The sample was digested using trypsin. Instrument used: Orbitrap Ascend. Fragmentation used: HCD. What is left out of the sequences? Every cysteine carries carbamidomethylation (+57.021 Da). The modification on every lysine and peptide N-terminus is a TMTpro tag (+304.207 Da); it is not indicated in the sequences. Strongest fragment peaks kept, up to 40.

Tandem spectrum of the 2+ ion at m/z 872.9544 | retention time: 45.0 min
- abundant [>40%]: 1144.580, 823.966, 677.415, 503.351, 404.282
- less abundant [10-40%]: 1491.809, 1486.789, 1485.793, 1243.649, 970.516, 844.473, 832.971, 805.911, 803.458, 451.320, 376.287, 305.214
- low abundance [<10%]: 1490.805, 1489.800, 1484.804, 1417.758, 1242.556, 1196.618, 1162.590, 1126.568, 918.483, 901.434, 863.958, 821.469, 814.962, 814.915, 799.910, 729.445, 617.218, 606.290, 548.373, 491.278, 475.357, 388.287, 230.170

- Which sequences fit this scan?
  VVPEDGS[Phospho]PEK (prob. 0.99)

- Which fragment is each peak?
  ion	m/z
cleaved tag	305.214
a1	376.287
b1	404.282
y1	451.320
a2	475.357
b2	503.351
y3	677.415
b4	729.445
y5-H3PO4	803.458
parent-H3PO4++	823.966
b5	844.473
y5	901.434
y6-H3PO4	918.483
b7-H3PO4	970.516
y8-H3PO4	1144.580
b9-H3PO4	1196.618
y8	1242.556
y9-H3PO4	1243.649

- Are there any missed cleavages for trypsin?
  None.

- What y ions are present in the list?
  y1, y3, y5 and y8.